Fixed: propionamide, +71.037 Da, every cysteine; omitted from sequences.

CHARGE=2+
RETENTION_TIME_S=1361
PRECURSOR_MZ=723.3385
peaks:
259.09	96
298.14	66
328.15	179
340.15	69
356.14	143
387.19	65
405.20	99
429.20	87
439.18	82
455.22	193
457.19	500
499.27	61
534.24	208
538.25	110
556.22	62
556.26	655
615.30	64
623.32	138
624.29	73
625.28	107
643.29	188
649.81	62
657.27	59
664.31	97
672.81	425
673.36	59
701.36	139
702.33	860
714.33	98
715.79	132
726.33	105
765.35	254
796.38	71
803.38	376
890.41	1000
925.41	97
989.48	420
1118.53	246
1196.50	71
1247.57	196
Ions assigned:
405.20  y3+
534.24  y4+
702.33  y6+
803.38  y7+
890.41  y8+
989.48  y9+
1118.53  y10+
1247.57  y11+
624.29  y11++
672.81  y12++
328.15  b3+
457.19  b4+
556.26  b5+
643.29  b6+
387.19  y3-H2O+
439.18  b4-H2O+
538.25  b5-H2O+
625.28  b6-H2O+
726.33  b7-H2O+
429.20  a4+
615.30  a6+
714.33  p-H2O++
259.09  internal EE
298.14  internal PAE
356.14  internal PEE
455.22  internal PEEV
556.22  internal PAEEE
Putative peptide: TPEEVSTPAEEEK (very strong)
Formula: C60H96N14O27 | Calculated mass: 1444.6569 Da | Mass error: +3.8 ppm | Matched intensity: 84% | Cleavages seen: 9 of 12 | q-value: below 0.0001 | From protein: Ankyrin-2 (ANK2, Q01484) | Residues: 3797-3809 | Stretches of unproven order: P8-A9, E11-K13

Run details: Organism: Homo sapiens. Recorded for this sample: material: cerebral cortex; clinical group: Alzheimer disease; extract: sarkosyl-insoluble fraction. Cleavage enzyme: trypsin. The mass spectrometer was timsTOF Pro.